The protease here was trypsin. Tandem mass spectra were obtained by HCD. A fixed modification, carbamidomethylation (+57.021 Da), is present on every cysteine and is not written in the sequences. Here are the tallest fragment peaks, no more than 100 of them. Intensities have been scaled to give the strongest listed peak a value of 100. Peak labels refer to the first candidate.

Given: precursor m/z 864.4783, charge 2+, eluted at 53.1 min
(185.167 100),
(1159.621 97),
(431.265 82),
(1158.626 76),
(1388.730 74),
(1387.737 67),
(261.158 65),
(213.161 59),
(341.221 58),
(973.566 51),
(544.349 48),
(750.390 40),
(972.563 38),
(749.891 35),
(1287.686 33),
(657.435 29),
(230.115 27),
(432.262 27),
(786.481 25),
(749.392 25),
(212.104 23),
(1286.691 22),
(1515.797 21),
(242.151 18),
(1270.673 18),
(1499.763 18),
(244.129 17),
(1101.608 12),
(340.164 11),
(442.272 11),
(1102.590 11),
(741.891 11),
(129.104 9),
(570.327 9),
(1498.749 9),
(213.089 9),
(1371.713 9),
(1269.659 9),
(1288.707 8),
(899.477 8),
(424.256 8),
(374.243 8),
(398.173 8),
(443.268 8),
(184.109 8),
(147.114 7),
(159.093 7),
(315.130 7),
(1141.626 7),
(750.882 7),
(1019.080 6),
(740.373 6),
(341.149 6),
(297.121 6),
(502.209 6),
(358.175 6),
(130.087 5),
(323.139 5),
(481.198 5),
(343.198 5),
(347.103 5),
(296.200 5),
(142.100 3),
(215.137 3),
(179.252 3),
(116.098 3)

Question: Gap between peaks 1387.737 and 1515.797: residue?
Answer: Difference 128.060, in line with glutamine (Q) (residue mass 128.059).

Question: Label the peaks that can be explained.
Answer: y1 (147.114) | y2 (261.158) | y3 (374.243) | y4 (431.265) | y5 (544.349) | y6 (657.435) | y7 (786.481) | y8 (972.563) | y9 (1101.608) | y10 (1158.626) | y11 (1286.691) | y12 (1387.737) | y13 (1515.797) | b2 (213.161) | b3 (341.221) | b4 (442.272) | b5 (570.327) | y1-H2O (129.104) | y1-NH3 (130.087) | y2-NH3 (244.129) | y11-NH3 (1269.659) | y13-NH3 (1498.749) | y13-H2O++ (749.392) | y13-NH3++ (749.891) | b4-H2O (424.256) | a2 (185.167) | int(QT-H2O) (212.104) | int(QT) (230.115) | int(IQ) (242.151) | int(QGE-H2O) (297.121) | int(QGE) (315.130) | int(QTQ-H2O) (340.164) | int(IQT) (343.198) | int(QTQ) (358.175) | immonium W (159.093) | y13-NH3++ isotope (750.390) | y10 isotope (1159.621) | y11 isotope (1287.686) | y12 isotope (1388.730)

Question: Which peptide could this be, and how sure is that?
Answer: VIQTQGEWELLGINK - 99%

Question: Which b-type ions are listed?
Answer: b2, b3, b4 and b5.

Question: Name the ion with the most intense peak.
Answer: Peak m/z 185.167 -> a2: the first 2 residues (VI), charge 1+, minus CO.

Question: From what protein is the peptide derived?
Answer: 5-hydroxytryptamine receptor 3C (HTR3C, Q8WXA8), residues 208 to 222.